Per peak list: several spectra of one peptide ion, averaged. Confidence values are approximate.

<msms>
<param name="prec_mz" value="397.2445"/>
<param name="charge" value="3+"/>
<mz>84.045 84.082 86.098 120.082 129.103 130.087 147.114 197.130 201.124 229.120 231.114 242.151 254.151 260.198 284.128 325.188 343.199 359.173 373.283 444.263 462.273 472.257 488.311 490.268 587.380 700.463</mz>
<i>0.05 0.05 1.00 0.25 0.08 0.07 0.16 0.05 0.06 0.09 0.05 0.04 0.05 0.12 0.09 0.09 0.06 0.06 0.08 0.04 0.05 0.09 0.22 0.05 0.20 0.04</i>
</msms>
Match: AGLTFLVDLIK
Assignment confidence: near certain
Chemical formula: C57H96N12O15
Monoisotopic mass: 1188.7118 Da
Explained intensity: 88%
Backbone bonds with an ion: 8 of 10
Source protein: Maltose/maltodextrin-binding periplasmic protein (malE, P0AEX9)
Residues whose order the peaks leave open: A1-L3
Fragment matches:
84.082,K-NH3 immonium
86.098,L/I immonium
120.082,F immonium
129.103,y1-H2O
130.087,y1-NH3
147.114,y1
201.124,internal DL-CO
229.120,internal DL
242.151,b3
260.198,y2
325.188,b4-H2O
343.199,b4
373.283,y3
462.273,a5
472.257,b5-H2O
488.311,y4
490.268,b5
587.380,y5
700.463,y6

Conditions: Sample species: Escherichia coli. Method used for fragmentation: HCD.